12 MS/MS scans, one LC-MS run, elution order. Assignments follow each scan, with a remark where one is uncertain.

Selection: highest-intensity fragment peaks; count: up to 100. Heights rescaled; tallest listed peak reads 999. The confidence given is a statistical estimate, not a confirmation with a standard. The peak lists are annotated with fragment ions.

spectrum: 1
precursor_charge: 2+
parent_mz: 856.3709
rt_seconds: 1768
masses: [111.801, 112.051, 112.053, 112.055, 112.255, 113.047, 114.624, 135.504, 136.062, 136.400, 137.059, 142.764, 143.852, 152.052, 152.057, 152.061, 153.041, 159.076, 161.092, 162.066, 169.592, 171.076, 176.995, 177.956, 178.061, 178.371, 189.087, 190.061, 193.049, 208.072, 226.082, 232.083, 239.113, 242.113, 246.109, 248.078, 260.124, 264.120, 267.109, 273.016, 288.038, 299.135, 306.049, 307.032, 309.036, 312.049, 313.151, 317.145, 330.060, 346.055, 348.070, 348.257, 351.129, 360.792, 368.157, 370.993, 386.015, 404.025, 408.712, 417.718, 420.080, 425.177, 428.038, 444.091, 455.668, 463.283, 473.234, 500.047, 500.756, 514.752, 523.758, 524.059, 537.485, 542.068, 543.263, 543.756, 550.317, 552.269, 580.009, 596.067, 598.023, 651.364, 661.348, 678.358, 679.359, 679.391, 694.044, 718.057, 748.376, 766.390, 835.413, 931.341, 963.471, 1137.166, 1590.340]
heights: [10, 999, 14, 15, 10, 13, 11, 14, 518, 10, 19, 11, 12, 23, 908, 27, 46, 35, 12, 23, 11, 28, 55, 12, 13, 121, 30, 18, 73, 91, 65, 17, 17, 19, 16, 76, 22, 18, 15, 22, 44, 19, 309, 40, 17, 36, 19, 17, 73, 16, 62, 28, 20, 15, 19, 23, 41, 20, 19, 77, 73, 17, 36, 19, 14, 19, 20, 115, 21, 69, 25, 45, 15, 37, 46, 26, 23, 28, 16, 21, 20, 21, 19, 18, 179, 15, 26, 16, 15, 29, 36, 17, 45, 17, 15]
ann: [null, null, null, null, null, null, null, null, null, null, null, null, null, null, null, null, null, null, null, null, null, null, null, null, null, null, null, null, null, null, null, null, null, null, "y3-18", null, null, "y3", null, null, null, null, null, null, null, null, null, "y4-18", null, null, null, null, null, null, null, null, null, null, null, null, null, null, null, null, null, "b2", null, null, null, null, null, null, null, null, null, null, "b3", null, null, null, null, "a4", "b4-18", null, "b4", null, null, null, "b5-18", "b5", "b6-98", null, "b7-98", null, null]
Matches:
1. [TMTpro]-TGSESS[Phospho]QTGASATSG [leaning]
2. [TMTpro]-TGSESSQTGAS[Phospho]ATSG [doubtful]
3. [TMTpro]-TGSESSQT[Phospho]GASATSG [doubtful]
The site of the modification is ambiguous.

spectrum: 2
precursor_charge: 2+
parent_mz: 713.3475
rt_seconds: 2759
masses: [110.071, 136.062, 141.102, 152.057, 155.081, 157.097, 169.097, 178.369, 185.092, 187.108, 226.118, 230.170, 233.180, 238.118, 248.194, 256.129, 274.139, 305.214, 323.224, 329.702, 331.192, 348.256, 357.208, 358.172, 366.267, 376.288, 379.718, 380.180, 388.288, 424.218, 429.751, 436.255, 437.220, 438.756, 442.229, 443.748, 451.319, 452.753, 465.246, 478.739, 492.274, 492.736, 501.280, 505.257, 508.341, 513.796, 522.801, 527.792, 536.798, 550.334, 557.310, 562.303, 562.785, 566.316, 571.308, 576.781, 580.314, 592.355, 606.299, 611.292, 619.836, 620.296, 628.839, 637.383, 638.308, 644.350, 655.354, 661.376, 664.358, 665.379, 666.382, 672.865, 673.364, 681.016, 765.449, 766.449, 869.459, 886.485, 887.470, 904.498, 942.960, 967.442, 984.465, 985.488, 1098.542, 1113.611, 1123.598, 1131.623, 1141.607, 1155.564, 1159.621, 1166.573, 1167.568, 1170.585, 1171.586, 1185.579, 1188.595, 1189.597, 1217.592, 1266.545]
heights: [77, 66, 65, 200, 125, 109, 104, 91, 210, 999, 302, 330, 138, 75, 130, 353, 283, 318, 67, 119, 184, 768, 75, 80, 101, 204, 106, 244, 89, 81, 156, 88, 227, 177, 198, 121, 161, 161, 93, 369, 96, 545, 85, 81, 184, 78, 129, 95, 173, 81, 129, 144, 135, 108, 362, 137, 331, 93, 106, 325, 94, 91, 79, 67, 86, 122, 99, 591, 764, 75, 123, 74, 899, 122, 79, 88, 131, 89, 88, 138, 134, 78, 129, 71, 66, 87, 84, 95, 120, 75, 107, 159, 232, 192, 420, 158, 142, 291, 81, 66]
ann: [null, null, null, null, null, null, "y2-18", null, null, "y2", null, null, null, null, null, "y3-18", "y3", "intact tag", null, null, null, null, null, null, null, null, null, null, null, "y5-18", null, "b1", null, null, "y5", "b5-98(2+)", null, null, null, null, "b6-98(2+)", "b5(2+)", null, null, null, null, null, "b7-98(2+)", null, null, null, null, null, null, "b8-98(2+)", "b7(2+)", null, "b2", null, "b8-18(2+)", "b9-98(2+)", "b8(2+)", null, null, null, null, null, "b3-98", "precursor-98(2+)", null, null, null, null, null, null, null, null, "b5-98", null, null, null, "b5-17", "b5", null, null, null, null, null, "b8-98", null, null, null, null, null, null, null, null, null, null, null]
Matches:
1. [TMTpro]-MRS[Phospho]PQPASPA [confident]

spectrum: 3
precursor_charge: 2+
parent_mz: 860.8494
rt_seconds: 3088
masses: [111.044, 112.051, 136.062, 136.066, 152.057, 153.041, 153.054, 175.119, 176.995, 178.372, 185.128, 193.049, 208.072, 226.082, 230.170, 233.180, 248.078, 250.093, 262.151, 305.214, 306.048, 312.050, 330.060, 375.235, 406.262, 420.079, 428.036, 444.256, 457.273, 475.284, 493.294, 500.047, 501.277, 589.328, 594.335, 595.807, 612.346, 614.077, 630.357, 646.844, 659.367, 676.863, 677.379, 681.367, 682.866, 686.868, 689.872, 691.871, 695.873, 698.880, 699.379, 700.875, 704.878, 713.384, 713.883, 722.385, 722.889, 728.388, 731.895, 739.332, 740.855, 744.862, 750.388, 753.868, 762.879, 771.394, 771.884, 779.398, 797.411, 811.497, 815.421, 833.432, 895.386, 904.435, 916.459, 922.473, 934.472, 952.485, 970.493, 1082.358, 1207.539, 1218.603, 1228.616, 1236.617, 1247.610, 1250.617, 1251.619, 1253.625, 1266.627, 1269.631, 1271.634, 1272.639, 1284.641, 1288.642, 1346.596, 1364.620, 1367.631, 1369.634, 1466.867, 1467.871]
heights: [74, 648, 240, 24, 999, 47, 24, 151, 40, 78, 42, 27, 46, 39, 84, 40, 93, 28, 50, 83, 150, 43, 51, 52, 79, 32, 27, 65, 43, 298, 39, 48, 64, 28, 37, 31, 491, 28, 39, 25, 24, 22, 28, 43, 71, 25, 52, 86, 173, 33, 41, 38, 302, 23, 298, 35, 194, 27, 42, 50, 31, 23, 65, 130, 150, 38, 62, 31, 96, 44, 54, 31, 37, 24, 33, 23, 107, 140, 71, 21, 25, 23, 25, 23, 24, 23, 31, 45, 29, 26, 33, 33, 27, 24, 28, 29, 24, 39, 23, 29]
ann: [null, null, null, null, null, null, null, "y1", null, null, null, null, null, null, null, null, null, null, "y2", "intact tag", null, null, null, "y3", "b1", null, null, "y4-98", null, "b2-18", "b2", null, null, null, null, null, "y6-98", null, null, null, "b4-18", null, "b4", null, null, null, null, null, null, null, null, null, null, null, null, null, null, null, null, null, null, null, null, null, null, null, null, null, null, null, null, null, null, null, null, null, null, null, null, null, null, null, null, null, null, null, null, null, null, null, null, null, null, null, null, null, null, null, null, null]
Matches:
1. [TMTpro]-TSPSS[Phospho]S[Phospho]PAS[Phospho]LSR [doubtful]
2. [TMTpro]-TS[Phospho]PSS[Phospho]SPAS[Phospho]LSR [doubtful]
3. [TMTpro]-TSPS[Phospho]S[Phospho]SPAS[Phospho]LSR [doubtful]
4. [TMTpro]-TS[Phospho]PSS[Phospho]S[Phospho]PASLSR [doubtful]
The site of the modification is ambiguous.

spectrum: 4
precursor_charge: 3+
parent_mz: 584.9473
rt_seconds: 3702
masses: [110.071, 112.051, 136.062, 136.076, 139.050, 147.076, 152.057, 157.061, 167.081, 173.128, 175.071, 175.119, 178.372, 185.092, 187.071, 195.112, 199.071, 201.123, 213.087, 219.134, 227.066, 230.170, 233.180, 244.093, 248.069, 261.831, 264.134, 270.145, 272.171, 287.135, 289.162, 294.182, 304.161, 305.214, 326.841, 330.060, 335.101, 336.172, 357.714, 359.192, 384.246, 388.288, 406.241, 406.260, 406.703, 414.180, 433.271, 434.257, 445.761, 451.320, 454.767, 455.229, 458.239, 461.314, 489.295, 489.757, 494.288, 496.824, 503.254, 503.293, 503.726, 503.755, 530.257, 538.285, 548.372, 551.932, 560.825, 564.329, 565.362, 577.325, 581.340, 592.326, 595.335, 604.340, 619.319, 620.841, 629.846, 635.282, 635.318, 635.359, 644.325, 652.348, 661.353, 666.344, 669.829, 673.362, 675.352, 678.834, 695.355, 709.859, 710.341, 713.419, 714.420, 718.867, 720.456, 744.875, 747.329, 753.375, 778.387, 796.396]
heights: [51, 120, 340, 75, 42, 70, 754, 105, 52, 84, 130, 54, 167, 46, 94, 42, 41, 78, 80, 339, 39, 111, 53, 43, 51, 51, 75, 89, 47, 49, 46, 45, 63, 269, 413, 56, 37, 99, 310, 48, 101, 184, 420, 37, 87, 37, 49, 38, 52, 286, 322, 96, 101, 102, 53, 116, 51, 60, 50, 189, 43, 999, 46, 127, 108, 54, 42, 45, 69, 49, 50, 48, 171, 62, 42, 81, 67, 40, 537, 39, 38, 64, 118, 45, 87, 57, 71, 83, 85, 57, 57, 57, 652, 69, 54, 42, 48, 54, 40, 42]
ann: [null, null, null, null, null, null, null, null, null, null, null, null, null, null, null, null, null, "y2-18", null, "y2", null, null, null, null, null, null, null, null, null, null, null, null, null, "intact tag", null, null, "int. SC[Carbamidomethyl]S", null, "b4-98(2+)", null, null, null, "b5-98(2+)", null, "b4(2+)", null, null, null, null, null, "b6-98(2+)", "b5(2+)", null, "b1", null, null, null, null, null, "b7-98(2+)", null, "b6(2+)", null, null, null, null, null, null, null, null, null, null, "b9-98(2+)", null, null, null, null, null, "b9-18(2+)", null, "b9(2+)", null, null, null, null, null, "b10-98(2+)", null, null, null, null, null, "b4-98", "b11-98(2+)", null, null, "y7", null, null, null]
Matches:
1. [TMTpro]-RPSS[Phospho]PPPPSC[Carbamidomethyl]SSL [fairly confident]
2. [TMTpro]-RPS[Phospho]SPPPPSC[Carbamidomethyl]SSL [doubtful]
The site of the modification is ambiguous.

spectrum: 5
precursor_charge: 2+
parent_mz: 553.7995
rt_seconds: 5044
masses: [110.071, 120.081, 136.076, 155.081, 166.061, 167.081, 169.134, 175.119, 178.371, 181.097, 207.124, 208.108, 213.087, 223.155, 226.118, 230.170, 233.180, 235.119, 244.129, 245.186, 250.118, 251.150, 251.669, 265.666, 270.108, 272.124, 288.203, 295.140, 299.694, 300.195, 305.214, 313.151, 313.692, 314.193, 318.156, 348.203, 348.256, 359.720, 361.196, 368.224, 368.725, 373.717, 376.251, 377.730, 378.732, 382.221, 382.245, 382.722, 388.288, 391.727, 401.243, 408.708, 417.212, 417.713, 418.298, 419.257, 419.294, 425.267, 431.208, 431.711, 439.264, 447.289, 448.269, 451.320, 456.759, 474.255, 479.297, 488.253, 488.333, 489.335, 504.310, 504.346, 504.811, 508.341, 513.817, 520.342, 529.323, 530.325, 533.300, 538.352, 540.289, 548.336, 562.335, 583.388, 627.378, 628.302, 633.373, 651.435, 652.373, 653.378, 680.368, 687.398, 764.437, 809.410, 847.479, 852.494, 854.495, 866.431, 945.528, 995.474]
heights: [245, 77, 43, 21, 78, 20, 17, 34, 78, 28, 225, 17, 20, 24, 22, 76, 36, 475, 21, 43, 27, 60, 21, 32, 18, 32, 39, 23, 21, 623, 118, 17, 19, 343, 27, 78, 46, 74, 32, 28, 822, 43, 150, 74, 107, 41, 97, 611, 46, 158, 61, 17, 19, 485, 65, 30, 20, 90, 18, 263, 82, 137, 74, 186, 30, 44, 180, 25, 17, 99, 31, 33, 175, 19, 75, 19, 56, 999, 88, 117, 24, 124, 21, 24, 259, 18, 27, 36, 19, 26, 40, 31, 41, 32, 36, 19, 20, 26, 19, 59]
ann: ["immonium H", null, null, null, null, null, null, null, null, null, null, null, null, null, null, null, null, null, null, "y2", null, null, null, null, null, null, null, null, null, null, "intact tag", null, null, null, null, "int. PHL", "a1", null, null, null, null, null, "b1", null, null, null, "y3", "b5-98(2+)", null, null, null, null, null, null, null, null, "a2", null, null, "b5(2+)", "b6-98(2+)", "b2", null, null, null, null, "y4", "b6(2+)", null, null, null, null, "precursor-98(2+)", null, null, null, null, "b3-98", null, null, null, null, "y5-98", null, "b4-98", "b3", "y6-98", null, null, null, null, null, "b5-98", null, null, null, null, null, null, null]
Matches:
1. [TMTpro]-AAT[Phospho]PHLL [confident]

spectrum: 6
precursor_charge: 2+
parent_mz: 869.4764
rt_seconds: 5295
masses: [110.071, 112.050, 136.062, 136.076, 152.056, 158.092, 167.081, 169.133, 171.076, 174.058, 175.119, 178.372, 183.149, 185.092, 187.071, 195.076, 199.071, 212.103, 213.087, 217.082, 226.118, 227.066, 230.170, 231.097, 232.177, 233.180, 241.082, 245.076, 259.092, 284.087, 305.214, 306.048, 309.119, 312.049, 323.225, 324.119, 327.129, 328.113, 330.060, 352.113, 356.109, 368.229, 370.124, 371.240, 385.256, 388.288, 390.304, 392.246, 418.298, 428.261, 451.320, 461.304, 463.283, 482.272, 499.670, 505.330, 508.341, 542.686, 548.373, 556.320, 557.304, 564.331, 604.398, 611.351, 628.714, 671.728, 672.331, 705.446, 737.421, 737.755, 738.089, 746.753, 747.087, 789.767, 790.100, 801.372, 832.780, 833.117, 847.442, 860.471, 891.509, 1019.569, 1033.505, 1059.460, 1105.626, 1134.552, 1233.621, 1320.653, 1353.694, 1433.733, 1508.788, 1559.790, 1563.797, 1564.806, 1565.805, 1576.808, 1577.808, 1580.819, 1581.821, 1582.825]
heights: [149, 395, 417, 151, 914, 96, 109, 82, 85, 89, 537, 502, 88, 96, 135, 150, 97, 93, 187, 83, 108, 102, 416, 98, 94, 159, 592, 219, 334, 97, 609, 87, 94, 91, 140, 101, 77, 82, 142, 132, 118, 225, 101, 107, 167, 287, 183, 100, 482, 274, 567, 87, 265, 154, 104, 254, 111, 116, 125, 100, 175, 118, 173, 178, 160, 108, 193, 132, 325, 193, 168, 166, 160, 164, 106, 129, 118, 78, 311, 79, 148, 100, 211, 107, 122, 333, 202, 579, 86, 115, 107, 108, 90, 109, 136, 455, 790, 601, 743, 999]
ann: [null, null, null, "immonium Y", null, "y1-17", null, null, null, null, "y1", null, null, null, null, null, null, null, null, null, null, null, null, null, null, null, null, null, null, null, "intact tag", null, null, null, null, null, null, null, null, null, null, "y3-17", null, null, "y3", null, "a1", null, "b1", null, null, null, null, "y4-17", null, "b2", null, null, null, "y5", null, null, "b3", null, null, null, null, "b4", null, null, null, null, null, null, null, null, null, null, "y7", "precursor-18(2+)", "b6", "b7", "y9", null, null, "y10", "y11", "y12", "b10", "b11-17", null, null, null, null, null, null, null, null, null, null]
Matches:
1. [TMTpro]-LSVTGEQYGNPIR [confident]

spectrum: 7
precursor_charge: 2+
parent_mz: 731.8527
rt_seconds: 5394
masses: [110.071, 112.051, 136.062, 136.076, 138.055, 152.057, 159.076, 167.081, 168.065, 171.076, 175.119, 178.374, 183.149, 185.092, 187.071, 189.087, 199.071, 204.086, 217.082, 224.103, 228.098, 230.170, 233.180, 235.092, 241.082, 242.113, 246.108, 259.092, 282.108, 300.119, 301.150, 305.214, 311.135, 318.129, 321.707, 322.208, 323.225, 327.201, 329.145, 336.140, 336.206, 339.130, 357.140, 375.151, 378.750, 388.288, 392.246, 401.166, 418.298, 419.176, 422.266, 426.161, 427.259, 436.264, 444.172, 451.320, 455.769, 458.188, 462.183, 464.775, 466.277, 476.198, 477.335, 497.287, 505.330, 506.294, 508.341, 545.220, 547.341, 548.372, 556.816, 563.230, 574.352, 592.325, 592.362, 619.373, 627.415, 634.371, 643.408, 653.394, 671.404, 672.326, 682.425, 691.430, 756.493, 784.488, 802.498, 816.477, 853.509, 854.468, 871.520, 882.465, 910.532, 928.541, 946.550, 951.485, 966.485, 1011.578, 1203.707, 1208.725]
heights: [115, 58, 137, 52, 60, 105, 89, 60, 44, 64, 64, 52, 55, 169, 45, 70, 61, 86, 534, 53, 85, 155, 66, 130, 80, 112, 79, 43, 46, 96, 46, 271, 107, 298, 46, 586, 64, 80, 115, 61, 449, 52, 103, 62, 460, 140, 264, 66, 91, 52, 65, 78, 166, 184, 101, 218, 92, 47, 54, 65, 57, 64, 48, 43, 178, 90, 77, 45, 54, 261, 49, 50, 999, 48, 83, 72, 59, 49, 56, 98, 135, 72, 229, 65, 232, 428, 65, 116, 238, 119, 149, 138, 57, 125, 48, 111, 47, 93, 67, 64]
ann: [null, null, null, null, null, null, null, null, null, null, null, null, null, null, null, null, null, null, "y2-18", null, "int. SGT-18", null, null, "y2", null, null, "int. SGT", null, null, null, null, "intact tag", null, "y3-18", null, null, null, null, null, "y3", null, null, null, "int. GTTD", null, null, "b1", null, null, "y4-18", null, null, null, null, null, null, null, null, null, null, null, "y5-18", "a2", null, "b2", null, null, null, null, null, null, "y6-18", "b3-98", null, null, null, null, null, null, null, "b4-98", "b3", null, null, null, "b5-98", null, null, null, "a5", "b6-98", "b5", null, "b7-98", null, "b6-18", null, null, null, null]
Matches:
1. [TMTpro]-SLS[Phospho]PLSGTTDT [confident]

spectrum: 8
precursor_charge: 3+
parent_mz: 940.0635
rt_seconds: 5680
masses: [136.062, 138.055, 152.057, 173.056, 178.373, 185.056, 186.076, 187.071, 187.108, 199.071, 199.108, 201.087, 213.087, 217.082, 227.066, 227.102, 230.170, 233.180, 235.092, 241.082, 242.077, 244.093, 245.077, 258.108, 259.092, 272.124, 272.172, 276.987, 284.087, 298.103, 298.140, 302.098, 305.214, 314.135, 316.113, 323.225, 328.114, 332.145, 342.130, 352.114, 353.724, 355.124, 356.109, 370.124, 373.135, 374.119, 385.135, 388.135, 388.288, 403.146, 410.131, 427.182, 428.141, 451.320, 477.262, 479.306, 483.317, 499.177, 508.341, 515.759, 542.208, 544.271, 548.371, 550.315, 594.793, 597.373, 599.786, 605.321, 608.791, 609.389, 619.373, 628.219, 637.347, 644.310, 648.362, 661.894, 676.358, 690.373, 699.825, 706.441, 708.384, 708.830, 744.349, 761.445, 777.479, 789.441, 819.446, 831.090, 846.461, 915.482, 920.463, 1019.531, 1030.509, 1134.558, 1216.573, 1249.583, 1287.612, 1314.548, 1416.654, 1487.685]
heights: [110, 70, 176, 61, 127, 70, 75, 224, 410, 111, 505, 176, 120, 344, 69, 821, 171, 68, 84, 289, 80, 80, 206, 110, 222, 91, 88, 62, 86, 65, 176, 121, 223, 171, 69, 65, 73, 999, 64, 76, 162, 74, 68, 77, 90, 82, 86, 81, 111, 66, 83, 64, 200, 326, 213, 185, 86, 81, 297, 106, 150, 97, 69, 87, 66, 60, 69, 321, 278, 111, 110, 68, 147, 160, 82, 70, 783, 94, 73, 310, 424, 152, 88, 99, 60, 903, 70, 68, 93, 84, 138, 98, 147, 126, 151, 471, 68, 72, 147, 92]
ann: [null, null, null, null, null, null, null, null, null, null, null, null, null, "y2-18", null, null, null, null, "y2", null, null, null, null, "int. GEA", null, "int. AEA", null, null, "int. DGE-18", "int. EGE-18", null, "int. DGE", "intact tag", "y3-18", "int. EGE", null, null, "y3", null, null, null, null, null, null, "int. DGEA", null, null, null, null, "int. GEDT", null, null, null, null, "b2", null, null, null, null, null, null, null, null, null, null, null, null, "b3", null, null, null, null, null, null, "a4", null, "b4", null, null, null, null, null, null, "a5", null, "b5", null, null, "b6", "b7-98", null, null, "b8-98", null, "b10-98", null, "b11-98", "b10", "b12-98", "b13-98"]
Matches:
1. [TMTpro]-GDQALGS[Phospho]DGEAEAAGEDTIEGEPES [confident]

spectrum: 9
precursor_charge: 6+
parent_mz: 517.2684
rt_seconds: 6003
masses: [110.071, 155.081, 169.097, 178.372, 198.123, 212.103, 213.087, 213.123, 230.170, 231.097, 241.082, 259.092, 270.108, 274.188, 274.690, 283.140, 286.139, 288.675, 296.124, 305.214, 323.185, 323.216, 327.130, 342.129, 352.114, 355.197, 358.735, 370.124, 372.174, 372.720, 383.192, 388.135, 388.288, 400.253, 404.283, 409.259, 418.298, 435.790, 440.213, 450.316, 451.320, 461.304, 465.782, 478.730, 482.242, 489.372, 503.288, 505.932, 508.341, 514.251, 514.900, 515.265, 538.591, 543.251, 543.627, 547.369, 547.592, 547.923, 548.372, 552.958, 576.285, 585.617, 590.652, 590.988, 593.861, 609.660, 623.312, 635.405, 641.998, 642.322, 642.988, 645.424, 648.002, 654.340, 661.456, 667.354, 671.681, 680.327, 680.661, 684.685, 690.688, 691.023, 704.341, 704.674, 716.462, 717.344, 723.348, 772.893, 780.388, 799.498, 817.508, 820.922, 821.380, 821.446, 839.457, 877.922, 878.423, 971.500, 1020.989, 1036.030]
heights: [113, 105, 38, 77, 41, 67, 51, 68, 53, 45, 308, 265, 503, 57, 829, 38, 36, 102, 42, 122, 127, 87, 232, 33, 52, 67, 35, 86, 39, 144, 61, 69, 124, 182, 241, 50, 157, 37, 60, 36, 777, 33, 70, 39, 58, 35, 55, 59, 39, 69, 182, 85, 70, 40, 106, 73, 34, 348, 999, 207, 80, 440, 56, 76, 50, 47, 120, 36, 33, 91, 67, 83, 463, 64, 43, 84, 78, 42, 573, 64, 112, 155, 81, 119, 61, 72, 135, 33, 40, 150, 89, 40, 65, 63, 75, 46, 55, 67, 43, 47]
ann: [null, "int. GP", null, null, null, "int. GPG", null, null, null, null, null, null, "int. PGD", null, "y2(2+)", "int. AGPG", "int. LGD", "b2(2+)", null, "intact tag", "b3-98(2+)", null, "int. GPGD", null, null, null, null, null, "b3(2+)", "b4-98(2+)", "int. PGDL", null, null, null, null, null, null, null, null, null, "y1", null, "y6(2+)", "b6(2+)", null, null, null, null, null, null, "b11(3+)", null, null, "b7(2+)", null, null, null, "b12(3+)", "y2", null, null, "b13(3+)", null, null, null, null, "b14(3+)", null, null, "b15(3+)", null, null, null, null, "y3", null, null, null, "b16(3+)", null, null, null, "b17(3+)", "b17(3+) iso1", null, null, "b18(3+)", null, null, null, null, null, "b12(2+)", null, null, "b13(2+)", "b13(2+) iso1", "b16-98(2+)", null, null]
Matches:
1. [TMTpro]-RDS[Phospho]VGGEGDREVLLGDAGPGDLPK[TMTpro] at M+1 [confident]

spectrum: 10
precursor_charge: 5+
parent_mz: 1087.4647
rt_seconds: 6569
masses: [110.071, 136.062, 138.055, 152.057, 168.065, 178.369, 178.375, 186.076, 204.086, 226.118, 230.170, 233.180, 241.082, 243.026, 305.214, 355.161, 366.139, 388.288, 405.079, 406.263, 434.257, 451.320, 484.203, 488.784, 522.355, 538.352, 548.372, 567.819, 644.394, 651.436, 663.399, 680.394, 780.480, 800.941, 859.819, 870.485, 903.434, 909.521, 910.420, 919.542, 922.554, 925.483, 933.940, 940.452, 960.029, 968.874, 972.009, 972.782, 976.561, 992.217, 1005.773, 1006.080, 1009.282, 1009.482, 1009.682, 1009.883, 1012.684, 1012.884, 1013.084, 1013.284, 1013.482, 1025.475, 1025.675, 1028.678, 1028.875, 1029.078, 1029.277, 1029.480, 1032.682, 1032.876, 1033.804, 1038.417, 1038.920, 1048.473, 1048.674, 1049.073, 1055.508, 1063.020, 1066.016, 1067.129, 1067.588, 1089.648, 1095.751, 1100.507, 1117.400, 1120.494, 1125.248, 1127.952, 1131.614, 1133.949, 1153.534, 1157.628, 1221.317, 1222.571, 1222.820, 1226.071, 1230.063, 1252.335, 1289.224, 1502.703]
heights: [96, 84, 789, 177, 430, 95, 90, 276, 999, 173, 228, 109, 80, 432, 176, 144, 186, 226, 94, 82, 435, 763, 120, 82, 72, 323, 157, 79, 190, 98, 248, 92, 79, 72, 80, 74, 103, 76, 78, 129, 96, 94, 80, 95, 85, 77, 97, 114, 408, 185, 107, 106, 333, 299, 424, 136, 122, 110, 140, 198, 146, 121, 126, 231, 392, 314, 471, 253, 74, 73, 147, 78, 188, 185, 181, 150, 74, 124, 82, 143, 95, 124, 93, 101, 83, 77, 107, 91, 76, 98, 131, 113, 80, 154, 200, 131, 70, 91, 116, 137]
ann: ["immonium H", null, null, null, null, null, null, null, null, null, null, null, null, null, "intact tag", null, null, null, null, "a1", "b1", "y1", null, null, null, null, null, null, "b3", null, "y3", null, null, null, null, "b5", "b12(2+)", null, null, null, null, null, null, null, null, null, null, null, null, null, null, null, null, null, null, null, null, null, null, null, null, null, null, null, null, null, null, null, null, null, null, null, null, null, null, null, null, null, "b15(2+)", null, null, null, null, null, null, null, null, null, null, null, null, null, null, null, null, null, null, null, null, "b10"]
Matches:
1. [TMTpro]-EPIPEEQEMDFRPVEEGEERS[Phospho]DS[Phospho]DS[Phospho]S[Phospho]HNEEAK[TMTpro]EPDK[TMTpro] [tentative]

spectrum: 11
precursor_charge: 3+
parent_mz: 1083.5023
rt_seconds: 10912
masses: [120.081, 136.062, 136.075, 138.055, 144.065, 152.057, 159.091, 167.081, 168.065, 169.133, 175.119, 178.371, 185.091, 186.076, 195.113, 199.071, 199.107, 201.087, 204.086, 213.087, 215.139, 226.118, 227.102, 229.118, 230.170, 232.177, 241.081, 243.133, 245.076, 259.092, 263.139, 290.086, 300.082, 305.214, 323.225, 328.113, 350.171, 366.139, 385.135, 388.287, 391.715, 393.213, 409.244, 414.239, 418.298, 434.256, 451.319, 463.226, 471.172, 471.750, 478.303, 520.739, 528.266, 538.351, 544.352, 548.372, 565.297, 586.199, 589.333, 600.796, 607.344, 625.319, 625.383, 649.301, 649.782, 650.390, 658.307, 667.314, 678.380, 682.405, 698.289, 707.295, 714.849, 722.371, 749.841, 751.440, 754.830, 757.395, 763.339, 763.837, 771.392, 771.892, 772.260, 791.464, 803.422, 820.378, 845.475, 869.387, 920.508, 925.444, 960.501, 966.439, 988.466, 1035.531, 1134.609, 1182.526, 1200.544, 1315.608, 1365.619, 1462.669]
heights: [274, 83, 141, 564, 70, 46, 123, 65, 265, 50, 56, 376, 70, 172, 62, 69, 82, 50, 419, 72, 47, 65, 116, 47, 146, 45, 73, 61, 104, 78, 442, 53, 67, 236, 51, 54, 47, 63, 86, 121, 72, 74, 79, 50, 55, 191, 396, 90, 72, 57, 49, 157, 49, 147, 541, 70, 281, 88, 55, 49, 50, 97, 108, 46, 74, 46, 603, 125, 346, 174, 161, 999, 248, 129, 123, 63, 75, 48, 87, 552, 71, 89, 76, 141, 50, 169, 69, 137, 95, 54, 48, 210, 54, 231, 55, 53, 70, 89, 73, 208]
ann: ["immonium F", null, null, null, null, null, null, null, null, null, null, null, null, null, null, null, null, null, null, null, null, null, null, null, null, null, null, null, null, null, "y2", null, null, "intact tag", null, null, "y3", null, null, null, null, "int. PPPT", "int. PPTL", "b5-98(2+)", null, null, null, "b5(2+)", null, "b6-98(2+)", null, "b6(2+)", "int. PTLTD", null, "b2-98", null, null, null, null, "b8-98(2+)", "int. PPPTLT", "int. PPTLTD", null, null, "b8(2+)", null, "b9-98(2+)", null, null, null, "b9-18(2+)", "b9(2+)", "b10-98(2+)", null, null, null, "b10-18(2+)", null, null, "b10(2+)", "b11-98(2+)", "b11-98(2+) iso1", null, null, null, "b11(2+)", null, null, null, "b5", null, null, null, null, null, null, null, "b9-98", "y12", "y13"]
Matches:
1. [TMTpro]-RT[Phospho]PADDEEDILFPPPTLTDEDFSPF [fairly confident]

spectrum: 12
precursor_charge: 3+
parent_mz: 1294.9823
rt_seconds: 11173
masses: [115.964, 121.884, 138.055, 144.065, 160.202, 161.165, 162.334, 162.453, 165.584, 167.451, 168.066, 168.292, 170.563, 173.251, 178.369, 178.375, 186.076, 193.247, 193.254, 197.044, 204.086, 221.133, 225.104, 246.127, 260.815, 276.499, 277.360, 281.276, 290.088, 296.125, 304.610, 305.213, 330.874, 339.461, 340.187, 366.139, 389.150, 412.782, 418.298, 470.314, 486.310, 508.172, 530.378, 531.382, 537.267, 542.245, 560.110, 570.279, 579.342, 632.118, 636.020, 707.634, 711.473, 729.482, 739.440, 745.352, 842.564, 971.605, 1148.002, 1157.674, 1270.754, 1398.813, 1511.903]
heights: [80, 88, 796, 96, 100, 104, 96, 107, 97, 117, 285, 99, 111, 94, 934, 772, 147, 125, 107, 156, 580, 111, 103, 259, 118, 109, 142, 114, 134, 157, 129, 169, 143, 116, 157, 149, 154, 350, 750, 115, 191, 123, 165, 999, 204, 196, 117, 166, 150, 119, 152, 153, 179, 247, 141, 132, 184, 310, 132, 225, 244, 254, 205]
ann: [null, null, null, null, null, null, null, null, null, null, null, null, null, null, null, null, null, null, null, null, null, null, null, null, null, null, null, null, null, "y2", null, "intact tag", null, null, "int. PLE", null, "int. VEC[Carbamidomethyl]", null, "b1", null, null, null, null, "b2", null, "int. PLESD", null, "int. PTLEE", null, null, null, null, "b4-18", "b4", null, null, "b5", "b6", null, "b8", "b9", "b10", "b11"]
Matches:
1. [TMTpro]-IIPTLEEGLQLPS[Phospho]PTATSQLPLESDAVEC[Carbamidomethyl]LNY [tentative]
2. [TMTpro]-IIPTLEEGLQLPSPTATS[Phospho]QLPLESDAVEC[Carbamidomethyl]LNY [doubtful]
3. [TMTpro]-IIPTLEEGLQLPSPTATSQLPLES[Phospho]DAVEC[Carbamidomethyl]LNY [doubtful]
4. [TMTpro]-IIPTLEEGLQLPSPTAT[Phospho]SQLPLESDAVEC[Carbamidomethyl]LNY [doubtful]
The site of the modification is ambiguous.

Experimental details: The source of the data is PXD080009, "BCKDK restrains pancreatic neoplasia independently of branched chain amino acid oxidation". Sample: Mus musculus. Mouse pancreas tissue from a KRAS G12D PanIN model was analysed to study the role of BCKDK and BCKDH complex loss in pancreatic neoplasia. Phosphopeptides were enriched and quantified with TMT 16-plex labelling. Conditions of this sample: material: pancreas tissue; extract: phosphopeptide enrichment (Fe-NTA). Digestion protease: trypsin. Measured on Orbitrap Fusion Lumos (HCD).